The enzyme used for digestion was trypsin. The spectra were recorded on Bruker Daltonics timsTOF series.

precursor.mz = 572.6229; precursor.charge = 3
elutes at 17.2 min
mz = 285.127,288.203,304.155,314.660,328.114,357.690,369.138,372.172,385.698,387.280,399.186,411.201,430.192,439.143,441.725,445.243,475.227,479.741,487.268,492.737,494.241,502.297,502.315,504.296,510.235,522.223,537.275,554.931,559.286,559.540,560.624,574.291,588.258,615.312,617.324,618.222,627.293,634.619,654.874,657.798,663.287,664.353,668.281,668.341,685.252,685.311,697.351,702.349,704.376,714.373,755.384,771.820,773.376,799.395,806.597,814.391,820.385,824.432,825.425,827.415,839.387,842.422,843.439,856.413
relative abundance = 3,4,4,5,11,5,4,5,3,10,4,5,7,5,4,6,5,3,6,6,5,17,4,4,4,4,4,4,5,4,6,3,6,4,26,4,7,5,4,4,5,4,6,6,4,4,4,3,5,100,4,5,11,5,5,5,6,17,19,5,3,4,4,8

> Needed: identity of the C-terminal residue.
R (arginine).

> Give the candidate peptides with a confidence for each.
STKQQEATQPDDVIR
Confidence: near certain

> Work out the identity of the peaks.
[(288.203, "y2"), (502.297, "y4"), (617.324, "y5"), (714.373, "y6"), (357.690, "y6^2+"), (842.422, "y7"), (445.243, "b4"), (702.349, "b6"), (773.376, "b7"), (697.351, "y6-17"), (824.432, "y7-18"), (825.425, "y7-17"), (755.384, "y13-18^2+"), (685.311, "b6-17"), (856.413, "b8-18"), (492.737, "b9-18^2+"), (328.114, "internal PDD"), (430.192, "internal QEAT")]